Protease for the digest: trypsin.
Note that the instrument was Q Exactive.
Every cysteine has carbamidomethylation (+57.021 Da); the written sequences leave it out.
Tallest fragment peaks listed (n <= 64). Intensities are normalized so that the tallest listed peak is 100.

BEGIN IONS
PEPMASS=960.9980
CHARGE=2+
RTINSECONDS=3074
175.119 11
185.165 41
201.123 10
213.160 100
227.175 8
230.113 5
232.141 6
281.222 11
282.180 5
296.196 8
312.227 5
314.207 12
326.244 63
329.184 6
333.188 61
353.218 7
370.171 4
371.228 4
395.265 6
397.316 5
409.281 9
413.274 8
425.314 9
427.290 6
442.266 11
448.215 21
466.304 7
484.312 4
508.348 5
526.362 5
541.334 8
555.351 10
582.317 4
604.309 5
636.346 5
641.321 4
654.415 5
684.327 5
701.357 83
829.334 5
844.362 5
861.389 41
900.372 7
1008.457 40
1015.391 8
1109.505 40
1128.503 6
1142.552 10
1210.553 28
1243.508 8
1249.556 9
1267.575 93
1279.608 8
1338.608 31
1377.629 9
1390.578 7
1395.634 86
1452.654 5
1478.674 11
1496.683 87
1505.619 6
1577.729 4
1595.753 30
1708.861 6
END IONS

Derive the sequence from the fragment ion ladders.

Precursor m/z 960.9980, charge 2+, neutral mass 1919.981 Da.

The y series goes from the C-terminus, and its starting value is water plus a proton (19.018):
y1 175.119: +156.101 = R
y2 232.141: +57.022 = G
y3 333.188: +101.047 = T
y4 448.215: +115.027 = D
y? 604.309: +156.094 = a gap (could be R, or G + V, in either order)
y? 701.357: +97.048 = P
y? 861.389: +160.032 = C(+57.02)
y? 1008.457: +147.068 = F
y? 1109.505: +101.048 = T
y? 1210.553: +101.048 = T
y? 1267.575: +57.022 = G
y? 1338.608: +71.033 = A
y? 1395.634: +57.026 = G
y? 1496.683: +101.049 = T
y? 1595.753: +99.070 = V
Subtracting the last y ion from MH+: 325.24 = a gap, left open

Beginning at a proton (1.007), read the b ions from the N-terminus:
b2 213.160: +212.153 = a gap (could be L/I + V, in either order)
b3 326.244: +113.084 = L/I
b4 425.314: +99.070 = V
b5 526.362: +101.048 = T
b? 654.415: +128.053 = a gap (could be Q, or A + G, in either order)

From these steps alone: <gap 212.153>LVTGAGTTFCP<gap 156.094>DTGR. Mass does not tell L from I, so L stands for either.

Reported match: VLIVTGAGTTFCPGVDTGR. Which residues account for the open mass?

Gap 212.153 -> VL (212.152)
Gap 156.094 -> GV (156.090)
Peptide mass: 1919.977 Da (calculated).

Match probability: 99%
Ions assigned: y1 at 175.119, a2 at 185.165, internal VT at 201.123, b2 at 213.160, internal LI at 227.175, internal TGA at 230.113, y2 at 232.141, internal IVT-18 at 296.196, internal IVT at 314.207, b3 at 326.244, internal VTGA at 329.184, y3 at 333.188, internal IVTG at 371.228, a4 at 397.316, b4 at 425.314, internal LIVT at 427.290, y4 at 448.215, b5-18 at 508.348, b5 at 526.362, y6 at 604.309, b7 at 654.415, y7-17 at 684.327, y7 at 701.357, y8-17 at 844.362, y8 at 861.389, y9 at 1008.457, y10 at 1109.505, y11 at 1210.553, y12-18 at 1249.556, y12 at 1267.575, y13 at 1338.608, y14-18 at 1377.629, y14 at 1395.634, y15-18 at 1478.674, y15 at 1496.683, y16-18 at 1577.729, y16 at 1595.753